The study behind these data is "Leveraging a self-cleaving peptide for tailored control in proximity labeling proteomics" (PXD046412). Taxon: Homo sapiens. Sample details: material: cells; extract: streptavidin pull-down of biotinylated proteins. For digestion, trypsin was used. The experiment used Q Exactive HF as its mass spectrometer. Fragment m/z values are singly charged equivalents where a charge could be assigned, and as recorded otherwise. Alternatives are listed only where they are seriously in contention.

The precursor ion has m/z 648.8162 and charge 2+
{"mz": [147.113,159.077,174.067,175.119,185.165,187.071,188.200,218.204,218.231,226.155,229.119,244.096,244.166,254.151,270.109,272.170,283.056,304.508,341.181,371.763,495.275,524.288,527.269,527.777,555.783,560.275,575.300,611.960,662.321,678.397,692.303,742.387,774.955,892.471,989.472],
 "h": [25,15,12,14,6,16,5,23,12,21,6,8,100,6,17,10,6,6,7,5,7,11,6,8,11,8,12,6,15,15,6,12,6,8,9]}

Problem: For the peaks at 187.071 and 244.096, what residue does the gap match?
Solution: Observed 57.025, residue mass 57.021, matched to glycine (G).

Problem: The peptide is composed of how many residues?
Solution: Residue count: 12.

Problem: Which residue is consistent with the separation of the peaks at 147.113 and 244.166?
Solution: Subtraction gives 97.053, which matches the residue mass of proline (P) (97.053).

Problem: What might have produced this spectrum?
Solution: GEGPDVHM[Oxidation]TLPK
Confidence in the match: firm, 99%
Other candidates: nothing close

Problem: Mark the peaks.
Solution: 244.166 y2 | 147.113 y1 | 226.155 y2-H2O | 270.109 GPD internal | 187.071 b2 | 678.397 y6-CH4SO | 159.077 a2 | 742.387 y6 | 555.783 y10++ | 989.472 b10-CH4SO | 244.096 b3 | 495.275 y9-CH4SO++ | 527.269 y9++ | 692.303 b7

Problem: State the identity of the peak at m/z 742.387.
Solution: m/z 742.387 is due to y6, that is, the last 6 residues (HMTLPK), charge 1+.

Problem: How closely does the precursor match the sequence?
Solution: theoretical_mz=648.8163; error=-0.1 ppm.